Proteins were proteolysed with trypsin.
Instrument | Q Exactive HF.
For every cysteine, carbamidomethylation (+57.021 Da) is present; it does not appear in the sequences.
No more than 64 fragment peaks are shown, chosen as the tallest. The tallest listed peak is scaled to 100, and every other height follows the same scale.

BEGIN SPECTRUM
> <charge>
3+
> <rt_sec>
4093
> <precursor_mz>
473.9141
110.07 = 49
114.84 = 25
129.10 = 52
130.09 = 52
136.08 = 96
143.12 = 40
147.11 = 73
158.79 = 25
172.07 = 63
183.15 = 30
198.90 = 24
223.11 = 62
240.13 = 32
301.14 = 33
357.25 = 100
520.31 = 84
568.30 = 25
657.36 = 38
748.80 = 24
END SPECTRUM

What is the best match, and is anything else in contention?
NGIDSYLHYPIK
ID confidence: high
Runners-up: n/a

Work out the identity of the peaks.
- 147.11: y1
- 357.25: y3
- 520.31: y4
- 657.36: y5
- 568.30: y9++
- 172.07: b2
- 129.10: y1-H2O
- 130.09: y1-NH3
- 110.07: imm(H)
- 136.08: imm(Y)